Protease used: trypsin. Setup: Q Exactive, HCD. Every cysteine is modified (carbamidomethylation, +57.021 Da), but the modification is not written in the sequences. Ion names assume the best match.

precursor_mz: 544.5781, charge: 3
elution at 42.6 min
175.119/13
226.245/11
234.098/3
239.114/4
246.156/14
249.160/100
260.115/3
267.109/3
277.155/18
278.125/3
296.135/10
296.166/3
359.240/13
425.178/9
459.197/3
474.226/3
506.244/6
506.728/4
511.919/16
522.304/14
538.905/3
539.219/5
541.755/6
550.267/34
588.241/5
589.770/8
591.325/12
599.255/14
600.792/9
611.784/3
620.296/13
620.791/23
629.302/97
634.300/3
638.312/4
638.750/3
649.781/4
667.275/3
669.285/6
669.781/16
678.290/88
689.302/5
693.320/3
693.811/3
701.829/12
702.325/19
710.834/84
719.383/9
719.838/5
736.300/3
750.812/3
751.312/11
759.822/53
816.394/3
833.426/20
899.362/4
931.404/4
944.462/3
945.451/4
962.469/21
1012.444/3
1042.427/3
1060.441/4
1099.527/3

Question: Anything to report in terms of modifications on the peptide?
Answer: Yes, modified as follows: phosphorylation on S9.

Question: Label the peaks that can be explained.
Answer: a2+ = 249.160, y11-H3PO4++ = 629.302, y11++ = 678.290, y12-H3PO4++ = 710.834, y12++ = 759.822, y9-H3PO4++ = 550.267, y8-H3PO4+ = 962.469, y7-H3PO4+ = 833.426, b2+ = 277.155, y11-NH3++ = 669.781, prec-H3PO4+++ = 511.919, y4+ = 522.304, y2+ = 246.156, y9++ = 599.255, y1+ = 175.119, y3+ = 359.240, y5-H3PO4+ = 591.325, y12-NH3++ = 751.312, int GTH = 296.135, int GTHE = 425.178, y6-H3PO4+ = 719.383, y10-H3PO4++ = 600.792, y11-H2O++ = 669.285, y5+ = 689.302, y7+ = 931.404, y8+ = 1060.441, int TH = 239.114, y10++ = 649.781, b9-H3PO4++ = 506.728, int HE = 267.109, y12-H2O++ = 750.812, y9-H3PO4+ = 1099.527, prec-NH3+++ = 538.905, int YGTH = 459.197, b9-H3PO4+ = 1012.444, int GTH-H2O = 278.125, y5-H3PO4++ = 296.166, y8-H2O+ = 1042.427

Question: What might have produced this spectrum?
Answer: LYGTHENQS[+79.9663]YLAR
Est. probability: 99%